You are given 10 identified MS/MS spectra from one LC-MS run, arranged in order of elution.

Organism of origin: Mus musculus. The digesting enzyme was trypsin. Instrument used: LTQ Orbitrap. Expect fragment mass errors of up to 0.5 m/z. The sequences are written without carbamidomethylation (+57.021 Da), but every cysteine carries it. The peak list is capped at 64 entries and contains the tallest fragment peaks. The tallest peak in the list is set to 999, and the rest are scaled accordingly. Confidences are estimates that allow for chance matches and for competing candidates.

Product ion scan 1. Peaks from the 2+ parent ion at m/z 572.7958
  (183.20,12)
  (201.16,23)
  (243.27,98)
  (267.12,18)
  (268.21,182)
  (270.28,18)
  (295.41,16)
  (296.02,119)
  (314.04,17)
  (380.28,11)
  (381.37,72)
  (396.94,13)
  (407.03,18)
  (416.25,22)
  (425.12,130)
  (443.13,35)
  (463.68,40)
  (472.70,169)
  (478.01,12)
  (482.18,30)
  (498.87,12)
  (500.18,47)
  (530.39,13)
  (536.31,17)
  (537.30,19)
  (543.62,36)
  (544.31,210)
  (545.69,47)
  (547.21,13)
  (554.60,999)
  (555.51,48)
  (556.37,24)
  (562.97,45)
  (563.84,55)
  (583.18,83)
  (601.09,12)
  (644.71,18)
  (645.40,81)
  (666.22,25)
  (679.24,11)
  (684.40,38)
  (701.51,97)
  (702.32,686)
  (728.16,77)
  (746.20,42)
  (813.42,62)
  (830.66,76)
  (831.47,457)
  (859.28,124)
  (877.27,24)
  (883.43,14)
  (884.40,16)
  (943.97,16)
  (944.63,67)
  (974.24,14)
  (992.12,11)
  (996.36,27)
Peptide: EAIEGTYIDK[Label:13C(6)]
Match probability: 0.99
Matched peaks: y2 268.21 | y3 381.37 | y4 544.31 | y5 645.40 | y6 702.32 | y7 831.47 | y7 2+ 416.25 | y8 944.63 | y8 2+ 472.70 | b2 201.16 | b4 443.13 | b5 500.18 | y6-H2O 684.40 | y7-H2O 813.42 | b3-H2O 296.02 | b4-H2O 425.12 | b5-H2O 482.18 | b6-H2O 583.18 | b8-H2O 859.28 | prec-H2O 2+ 563.84

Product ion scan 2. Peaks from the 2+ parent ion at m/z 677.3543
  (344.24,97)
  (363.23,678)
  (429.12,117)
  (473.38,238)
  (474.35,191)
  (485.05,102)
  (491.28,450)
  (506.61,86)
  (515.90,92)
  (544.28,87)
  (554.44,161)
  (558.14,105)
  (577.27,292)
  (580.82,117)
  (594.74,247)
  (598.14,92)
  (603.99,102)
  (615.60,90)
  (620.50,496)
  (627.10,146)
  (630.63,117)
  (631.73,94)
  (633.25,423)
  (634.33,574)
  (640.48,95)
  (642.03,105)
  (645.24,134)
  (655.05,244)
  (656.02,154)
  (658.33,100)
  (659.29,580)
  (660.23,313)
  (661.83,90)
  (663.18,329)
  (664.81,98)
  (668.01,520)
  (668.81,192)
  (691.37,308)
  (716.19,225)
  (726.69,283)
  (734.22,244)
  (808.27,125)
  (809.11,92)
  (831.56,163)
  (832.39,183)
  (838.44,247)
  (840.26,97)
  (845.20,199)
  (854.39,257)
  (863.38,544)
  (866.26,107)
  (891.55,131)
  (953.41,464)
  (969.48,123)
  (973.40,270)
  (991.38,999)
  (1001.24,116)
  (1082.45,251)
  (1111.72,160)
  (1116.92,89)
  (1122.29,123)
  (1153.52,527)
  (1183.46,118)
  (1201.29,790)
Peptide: SLAEDFAEQPIK[Label:13C(6)]
Match probability: 0.99
Matched peaks: y3 363.23 | y4 491.28 | y5 620.50 | y6 691.37 | y7 838.44 | y8 953.41 | y9 1082.45 | y10 1153.52 | y10 2+ 577.27 | y11 2+ 634.33 | b6 663.18 | b7 734.22 | b8 863.38 | b9 991.38 | b6-H2O 645.24 | b7-H2O 716.19 | b9-H2O 973.40 | b11-H2O 1183.46 | prec-H2O 2+ 668.01

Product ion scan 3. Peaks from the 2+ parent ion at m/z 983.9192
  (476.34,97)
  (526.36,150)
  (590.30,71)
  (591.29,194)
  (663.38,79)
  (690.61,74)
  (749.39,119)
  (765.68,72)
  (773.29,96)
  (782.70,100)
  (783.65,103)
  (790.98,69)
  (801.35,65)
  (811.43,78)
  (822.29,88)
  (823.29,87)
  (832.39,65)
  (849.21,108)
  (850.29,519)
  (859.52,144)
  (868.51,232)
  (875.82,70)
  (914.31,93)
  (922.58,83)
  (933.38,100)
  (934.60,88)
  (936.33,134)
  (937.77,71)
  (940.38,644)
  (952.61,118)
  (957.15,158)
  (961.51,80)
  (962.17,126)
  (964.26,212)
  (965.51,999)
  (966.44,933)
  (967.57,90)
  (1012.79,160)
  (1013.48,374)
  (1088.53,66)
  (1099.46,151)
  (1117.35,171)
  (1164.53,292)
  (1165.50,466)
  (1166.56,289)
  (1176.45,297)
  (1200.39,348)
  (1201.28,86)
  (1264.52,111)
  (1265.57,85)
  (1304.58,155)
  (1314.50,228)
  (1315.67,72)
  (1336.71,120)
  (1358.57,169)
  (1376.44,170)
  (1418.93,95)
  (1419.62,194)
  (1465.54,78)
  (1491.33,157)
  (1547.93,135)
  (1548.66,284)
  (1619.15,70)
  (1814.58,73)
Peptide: FTAVEDQYYCVDCYK[Label:13C(6)]
Match probability: 0.99
Matched peaks: y3 476.34 | y4 591.29 | y5 690.61 | y6 850.29 | y7 1013.48 | y8 1176.45 | y9 1304.58 | y10 1419.62 | y11 1548.66 | b6 663.38 | b9 1117.35 | b11 1376.44 | b14 1814.58 | y6-H2O 832.39 | b7-H2O 773.29 | b8-H2O 936.33 | b9-H2O 1099.46 | b11-H2O 1358.57

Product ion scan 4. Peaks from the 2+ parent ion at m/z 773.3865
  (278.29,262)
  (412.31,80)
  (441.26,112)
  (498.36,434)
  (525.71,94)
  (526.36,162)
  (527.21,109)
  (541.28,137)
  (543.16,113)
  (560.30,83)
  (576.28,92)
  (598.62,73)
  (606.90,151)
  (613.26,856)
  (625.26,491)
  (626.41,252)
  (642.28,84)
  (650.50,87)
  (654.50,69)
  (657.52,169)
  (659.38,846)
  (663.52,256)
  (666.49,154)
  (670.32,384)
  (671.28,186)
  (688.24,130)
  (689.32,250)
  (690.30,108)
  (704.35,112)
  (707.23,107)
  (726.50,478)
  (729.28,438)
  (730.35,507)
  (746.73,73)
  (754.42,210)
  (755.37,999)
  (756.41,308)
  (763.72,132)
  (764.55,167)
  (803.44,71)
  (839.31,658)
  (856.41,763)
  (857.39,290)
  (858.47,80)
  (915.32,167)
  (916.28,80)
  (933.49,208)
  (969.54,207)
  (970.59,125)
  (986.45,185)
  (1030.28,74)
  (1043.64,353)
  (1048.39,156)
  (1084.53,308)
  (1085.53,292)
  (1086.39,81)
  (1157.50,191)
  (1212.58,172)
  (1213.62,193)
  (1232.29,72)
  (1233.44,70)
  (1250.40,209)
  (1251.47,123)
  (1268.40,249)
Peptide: VDSSNGFLIDGYPR[Label:13C(6)]
Match probability: 0.99
Matched peaks: y2 278.29 | y3 441.26 | y4 498.36 | y5 613.26 | y6 726.50 | y7 839.31 | y8 986.45 | y9 1043.64 | y10 1157.50 | y12 2+ 666.49 | b6 560.30 | b7 707.23 | b9 933.49 | b10 1048.39 | y8-NH3 969.54 | b6-NH3 543.16 | b7-H2O 689.32 | b8-NH3 803.44 | prec-H2O 2+ 764.55 | y8-NH3 M+1 970.59

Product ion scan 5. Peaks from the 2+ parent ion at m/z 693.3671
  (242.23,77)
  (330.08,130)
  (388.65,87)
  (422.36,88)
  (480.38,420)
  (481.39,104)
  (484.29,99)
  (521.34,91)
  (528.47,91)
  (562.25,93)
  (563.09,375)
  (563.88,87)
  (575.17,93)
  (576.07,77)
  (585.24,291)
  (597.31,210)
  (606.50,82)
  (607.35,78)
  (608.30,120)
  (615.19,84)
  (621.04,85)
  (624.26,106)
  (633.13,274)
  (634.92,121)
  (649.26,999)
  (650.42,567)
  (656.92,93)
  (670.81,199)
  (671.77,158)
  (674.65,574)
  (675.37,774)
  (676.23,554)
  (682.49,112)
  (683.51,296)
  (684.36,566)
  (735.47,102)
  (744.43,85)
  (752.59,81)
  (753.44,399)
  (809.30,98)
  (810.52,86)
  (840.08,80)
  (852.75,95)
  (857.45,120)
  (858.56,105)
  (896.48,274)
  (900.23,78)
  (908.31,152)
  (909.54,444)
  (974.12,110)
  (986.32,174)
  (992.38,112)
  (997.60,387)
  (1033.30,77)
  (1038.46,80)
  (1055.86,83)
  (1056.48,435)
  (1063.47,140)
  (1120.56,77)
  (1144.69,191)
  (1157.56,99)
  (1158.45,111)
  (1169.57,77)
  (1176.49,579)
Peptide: TDIFGVEETAIGK[Label:13C(6)]
Match probability: 0.99
Matched peaks: y6 624.26 | y7 753.44 | y9 909.54 | y10 1056.48 | y11 1169.57 | y11 2+ 585.24 | b3 330.08 | b6 633.13 | b9 992.38 | b10 1063.47 | b11 1176.49 | y10-H2O 1038.46 | b6-H2O 615.19 | b11-H2O 1158.45 | prec-H2O 2+ 684.36

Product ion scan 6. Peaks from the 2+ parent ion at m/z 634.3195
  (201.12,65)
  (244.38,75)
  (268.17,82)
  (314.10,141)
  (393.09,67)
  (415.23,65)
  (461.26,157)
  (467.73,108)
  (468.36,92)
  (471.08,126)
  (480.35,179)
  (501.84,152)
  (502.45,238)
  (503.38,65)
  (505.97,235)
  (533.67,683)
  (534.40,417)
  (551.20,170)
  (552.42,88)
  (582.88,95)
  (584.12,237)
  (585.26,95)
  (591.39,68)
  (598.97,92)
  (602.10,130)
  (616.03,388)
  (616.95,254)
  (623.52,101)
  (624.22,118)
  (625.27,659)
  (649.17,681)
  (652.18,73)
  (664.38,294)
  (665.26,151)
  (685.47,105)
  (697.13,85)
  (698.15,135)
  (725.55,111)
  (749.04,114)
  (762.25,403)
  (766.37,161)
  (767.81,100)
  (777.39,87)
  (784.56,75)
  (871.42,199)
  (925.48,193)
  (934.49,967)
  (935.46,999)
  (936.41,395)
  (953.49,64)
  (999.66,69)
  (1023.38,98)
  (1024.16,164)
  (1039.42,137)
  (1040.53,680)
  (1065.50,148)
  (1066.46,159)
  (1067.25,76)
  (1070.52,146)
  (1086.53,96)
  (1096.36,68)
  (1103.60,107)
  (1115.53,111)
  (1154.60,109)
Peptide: LNDYIFSFDK[Label:13C(6)]
Match probability: 0.99
Matched peaks: y2 268.17 | y3 415.23 | y5 649.17 | y6 762.25 | y7 925.48 | y8 1040.53 | y9 1154.60 | b4 505.97 | b6 766.37 | b9 1115.53 | y8-NH3 1023.38 | a5 591.39 | prec-H2O 2+ 625.27

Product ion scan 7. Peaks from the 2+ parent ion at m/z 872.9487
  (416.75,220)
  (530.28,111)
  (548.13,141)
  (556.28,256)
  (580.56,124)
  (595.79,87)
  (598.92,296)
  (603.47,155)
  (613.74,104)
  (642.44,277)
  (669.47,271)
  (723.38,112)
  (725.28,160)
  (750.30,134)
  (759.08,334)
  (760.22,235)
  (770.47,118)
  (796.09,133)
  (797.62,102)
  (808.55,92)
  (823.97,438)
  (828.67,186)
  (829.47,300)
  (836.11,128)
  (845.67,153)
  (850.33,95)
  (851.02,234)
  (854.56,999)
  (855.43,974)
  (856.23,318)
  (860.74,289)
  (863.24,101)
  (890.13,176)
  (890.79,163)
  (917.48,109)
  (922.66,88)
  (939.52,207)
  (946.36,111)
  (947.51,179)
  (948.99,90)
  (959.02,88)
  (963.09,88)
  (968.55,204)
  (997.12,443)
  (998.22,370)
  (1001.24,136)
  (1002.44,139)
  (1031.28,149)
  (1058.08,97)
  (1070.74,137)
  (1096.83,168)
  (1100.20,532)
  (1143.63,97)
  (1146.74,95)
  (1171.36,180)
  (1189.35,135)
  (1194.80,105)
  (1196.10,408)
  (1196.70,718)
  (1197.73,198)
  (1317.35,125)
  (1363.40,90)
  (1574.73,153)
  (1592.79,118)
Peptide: EFNEEGALSVLQQFK[Label:13C(6)]
Match probability: 0.99
Matched peaks: y4 556.28 | y5 669.47 | y7 855.43 | y8 968.55 | y10 1096.83 | y14 2+ 808.55 | b11 1189.35 | b14 1592.79 | b14-H2O 1574.73

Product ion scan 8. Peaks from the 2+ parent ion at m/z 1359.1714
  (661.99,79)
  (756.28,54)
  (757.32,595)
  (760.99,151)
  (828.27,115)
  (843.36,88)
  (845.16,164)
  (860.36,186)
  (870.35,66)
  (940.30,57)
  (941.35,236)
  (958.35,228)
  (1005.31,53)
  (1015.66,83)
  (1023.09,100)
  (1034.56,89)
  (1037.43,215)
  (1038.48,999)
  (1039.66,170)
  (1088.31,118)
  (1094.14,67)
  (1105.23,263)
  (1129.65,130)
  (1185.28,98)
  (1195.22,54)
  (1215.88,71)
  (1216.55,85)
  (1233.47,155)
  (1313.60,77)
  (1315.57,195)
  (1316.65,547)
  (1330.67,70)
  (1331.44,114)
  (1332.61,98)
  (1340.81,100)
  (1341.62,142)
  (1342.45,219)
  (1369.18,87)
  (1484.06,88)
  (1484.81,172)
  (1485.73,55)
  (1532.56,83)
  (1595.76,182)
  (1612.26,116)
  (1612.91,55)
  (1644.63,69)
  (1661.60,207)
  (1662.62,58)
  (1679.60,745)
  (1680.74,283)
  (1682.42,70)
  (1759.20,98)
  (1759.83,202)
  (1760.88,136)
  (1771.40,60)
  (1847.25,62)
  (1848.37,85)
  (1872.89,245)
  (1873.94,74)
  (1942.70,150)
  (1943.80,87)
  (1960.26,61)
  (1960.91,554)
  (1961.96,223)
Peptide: NECLEAGALFQDPSFPALPSSLGYK[Label:13C(6)]
Match probability: 0.90
Matched peaks: y7 757.32 | y8 870.35 | y10 1038.48 | y14 1484.81 | y15 1612.91 | y16 1759.83 | y17 1872.89 | b8 845.16 | b9 958.35 | b11 1233.47 | b14 1532.56 | b15 1679.60 | b18 1960.91 | y15-NH3 1595.76 | b7-H2O 756.28 | b8-NH3 828.27 | b9-H2O 940.30 | b10-NH3 1088.31 | b11-NH3 1216.55 | b12-NH3 1331.44 | b15-H2O 1661.60 | b9-NH3 or y9 941.35 | y10 M+1 1039.66 | b12-NH3 M+1 1332.61 | y14 M+1 1485.73 | b15 M+1 1680.74 | y16 M+1 1760.88 | y17 M+1 1873.94 | b18 M+1 1961.96

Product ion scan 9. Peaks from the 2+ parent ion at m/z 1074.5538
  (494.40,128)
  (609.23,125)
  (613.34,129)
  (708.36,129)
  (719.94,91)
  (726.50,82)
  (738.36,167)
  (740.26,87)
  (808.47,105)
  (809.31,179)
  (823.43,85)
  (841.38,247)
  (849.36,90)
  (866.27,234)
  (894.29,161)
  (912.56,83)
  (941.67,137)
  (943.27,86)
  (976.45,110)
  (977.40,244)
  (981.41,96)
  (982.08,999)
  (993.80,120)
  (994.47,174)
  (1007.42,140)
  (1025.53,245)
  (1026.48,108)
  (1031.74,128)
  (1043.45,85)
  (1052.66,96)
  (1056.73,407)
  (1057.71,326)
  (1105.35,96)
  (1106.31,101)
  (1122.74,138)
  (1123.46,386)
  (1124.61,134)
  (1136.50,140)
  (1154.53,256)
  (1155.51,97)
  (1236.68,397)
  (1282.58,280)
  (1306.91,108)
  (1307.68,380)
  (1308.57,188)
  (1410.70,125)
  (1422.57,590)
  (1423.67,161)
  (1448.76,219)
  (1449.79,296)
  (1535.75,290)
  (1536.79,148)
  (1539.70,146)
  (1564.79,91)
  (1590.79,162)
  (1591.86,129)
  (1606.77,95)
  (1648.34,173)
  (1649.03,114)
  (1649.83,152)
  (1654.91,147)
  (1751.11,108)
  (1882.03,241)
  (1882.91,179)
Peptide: TPMGIILDALEQQEDNINK[Label:13C(6)]
Match probability: 0.99
Matched peaks: y4 494.40 | y5 609.23 | y6 738.36 | y7 866.27 | y8 994.47 | y9 1123.46 | y10 1236.68 | y11 1307.68 | y12 1422.57 | y13 1535.75 | b6 613.34 | b7 726.50 | b8 841.38 | b9 912.56 | b10 1025.53 | b11 1154.53 | b12 1282.58 | b13 1410.70 | b14 1539.70 | b15 1654.91 | b17 1882.03 | y7-NH3 849.36 | y8-H2O 976.45 | y8-NH3 977.40 | b7-H2O 708.36 | b8-H2O 823.43 | b11-H2O 1136.50 | b10 M+1 1026.48 | y9 M+1 1124.61 | b11 M+1 1155.51 | y11 M+1 1308.57 | y12 M+1 1423.67 | y13 M+1 1536.79 | b17 M+1 1882.91

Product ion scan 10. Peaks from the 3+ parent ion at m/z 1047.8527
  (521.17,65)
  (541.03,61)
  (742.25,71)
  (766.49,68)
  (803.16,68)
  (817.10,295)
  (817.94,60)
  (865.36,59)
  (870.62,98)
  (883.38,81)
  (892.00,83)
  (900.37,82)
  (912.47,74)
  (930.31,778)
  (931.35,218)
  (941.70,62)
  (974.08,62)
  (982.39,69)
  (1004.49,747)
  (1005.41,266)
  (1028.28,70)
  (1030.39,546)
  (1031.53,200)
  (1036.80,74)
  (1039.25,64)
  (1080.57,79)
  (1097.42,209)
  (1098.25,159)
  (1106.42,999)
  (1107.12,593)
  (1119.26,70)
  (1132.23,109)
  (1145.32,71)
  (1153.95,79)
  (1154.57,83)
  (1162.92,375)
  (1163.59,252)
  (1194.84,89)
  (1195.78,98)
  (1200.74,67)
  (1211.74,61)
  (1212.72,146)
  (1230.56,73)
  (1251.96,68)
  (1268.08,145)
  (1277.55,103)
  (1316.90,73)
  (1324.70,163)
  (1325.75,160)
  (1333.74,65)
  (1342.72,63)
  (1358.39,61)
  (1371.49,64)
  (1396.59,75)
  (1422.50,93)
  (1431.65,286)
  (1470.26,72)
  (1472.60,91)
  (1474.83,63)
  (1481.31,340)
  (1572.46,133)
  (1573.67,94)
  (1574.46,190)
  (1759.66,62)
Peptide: AFADALEVIPMALSENSGMNPIQTMTEVR[Label:13C(6)]
Match probability: 0.90
Matched peaks: y6 742.25 | y7 870.62 | y9 1080.57 | y9 2+ 541.03 | y10 1194.84 | y16 2+ 900.37 | y20 2+ 1106.42 | y21 2+ 1162.92 | y22 2+ 1212.72 | y23 2+ 1277.55 | y24 2+ 1333.74 | b9 930.31 | b13 1342.72 | b17 1759.66 | b23 2+ 1200.74 | b25 2+ 1316.90 | b27 2+ 1431.65 | b28 2+ 1481.31 | y20-H2O 2+ 1097.42 | y23-H2O 2+ 1268.08 | b9-H2O 912.47 | b13-H2O or y24-H2O 2+ 1324.70 | b28-H2O 2+ or b28-NH3 2+ 1472.60 | b9 M+1 931.35